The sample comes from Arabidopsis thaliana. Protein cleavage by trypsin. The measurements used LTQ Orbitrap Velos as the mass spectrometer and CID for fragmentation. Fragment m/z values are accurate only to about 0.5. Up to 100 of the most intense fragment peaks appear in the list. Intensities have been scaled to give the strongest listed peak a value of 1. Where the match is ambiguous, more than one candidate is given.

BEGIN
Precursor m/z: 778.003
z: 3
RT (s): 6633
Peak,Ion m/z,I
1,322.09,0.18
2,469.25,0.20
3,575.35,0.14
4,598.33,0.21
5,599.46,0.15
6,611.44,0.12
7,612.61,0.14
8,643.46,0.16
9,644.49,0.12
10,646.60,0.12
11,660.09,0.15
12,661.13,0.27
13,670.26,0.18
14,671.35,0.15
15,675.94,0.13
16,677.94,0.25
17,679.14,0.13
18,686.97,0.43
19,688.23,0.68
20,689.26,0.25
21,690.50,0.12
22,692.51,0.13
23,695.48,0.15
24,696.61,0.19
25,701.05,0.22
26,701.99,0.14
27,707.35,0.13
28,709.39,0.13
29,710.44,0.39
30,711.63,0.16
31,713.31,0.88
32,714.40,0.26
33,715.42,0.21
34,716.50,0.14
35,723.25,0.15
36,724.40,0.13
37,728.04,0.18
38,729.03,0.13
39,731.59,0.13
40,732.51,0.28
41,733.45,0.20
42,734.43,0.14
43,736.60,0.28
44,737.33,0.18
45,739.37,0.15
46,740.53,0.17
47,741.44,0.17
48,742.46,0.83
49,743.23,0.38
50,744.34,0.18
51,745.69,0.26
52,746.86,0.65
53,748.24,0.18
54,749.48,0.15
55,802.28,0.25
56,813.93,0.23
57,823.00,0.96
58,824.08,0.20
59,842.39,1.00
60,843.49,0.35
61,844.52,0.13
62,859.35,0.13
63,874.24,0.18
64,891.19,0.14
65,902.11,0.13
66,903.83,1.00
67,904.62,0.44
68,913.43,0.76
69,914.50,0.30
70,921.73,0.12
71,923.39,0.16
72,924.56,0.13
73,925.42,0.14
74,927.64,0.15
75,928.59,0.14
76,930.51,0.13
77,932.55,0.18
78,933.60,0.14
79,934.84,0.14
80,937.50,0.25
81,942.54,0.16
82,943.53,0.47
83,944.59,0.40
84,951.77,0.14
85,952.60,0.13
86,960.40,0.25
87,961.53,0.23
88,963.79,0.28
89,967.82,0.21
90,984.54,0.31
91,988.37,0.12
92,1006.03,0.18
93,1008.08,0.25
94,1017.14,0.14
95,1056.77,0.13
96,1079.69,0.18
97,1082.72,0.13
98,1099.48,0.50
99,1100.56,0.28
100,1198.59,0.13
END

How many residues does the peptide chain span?
20 residues in total.

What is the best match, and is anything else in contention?
GEIC[+57.0215]DINGTC[+71.0371]VDAAEDEFFR [probable, 90%]

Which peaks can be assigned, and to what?
842.39 (y6), 823.00 (y14++), 713.31 (y5), 913.43 (y7), 688.23 (b6), 1099.48 (y9), 686.97 (y11++), 710.44 (b13++), 843.49 (y6 iso1), 984.54 (y8), 914.50 (y7 iso1), 1100.56 (y9 iso1), 714.40 (y5 iso1), 960.40 (b9), 689.26 (b6 iso1), 802.28 (b7), 598.33 (y4), 469.25 (y3), 1006.03 (b18++), 670.26 (b6-H2O), 932.55 (b17++), 1079.69 (b19++), 1017.14 (y17++), 859.35 (b8), 1198.59 (y10)

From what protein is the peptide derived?
ATP synthase gamma chain 1, chloroplastic (ATPC1, Q01908), residues 246 to 265 (not unique: other genes encoding it, 2).

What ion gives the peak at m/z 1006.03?
m/z 1006.03: b18++, the first 18 residues (GEICDINGTCVDAAEDEF), charge 2+.